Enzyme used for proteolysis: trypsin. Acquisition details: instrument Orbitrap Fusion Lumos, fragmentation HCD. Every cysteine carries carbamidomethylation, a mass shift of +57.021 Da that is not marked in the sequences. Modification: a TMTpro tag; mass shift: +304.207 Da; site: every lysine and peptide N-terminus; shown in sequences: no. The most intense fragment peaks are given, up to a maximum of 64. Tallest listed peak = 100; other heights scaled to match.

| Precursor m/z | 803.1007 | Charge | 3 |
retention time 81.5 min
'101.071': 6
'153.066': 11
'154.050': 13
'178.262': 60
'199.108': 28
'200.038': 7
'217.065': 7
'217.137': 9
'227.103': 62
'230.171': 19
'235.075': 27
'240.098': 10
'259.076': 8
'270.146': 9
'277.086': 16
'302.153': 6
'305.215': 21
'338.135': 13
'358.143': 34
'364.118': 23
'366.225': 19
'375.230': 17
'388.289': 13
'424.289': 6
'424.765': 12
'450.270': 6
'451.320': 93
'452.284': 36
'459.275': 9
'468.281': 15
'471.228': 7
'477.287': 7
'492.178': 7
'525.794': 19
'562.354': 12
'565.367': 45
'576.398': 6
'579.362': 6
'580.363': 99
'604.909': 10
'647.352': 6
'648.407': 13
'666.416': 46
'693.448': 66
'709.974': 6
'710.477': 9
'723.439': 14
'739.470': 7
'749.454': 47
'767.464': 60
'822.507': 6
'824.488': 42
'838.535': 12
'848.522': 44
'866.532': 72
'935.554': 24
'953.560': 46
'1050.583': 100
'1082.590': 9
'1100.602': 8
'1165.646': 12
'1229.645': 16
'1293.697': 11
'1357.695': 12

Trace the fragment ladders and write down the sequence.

The precursor sits at m/z 803.1007 with charge 3+, so the neutral mass is 2406.280 Da.

Series: y; read from: C-terminus; start: water plus a proton (19.018):
y1 451.320: +432.302 = K(+304.21)
y2 580.363: +129.043 = E
y3 693.448: +113.085 = L/I
y4 824.488: +131.040 = M
y6 1050.583: +226.095 = a gap consistent with E + P
Between the last y ion and the whole peptide (MH+): 1356.70 = a stretch of undetermined residues

b series, N-terminal end first, starting from the mass of a proton (1.007):
b1 452.284: +451.277 = F with the terminal +304.21
b2 565.367: +113.083 = L/I
b3 666.416: +101.049 = T
b4 767.464: +101.048 = T
b5 866.532: +99.068 = V
b6 953.560: +87.028 = S
b7 1100.602: +147.042 = M(+15.99)
b8 1229.645: +129.043 = E
b9 1357.695: +128.050 = Q

These steps get as far as FLTTVSM(ox)EQ{226.095}MLEK, leaving the gaps open. Leu and Ile weigh the same, so both are written L.

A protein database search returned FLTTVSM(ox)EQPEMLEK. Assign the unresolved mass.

PE weighs 226.095, for the gap of 226.095.
Whole peptide: calculated 2406.267 Da, measured 2406.280.

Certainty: 0.99
Fragment matches: 101.071 is imm Q, 199.108 is PE-CO internal, 217.065 is SM(ox)-H2O internal, 227.103 is PE internal, 235.075 is SM(ox) internal, 259.076 is M(ox)E-H2O internal, 277.086 is M(ox)E internal, 305.215 is intact tag, 358.143 is PEM internal, 364.118 is SM(ox)E internal, 424.289 is a1, 451.320 is y1, 452.284 is b1, 471.228 is PEML internal, 492.178 is SM(ox)EQ internal, 525.794 is y6++, 562.354 is y2-H2O, 565.367 is b2, 580.363 is y2, 648.407 is b3-H2O, 666.416 is b3, 693.448 is y3, 739.470 is a4, 749.454 is b4-H2O, 767.464 is b4, 824.488 is y4, 838.535 is a5, 848.522 is b5-H2O, 866.532 is b5, 935.554 is b6-H2O, 953.560 is b6, 1050.583 is y6, 1082.590 is b7-H2O, 1100.602 is b7, 1165.646 is b8-CH4SO, 1229.645 is b8, 1293.697 is b9-CH4SO, 1357.695 is b9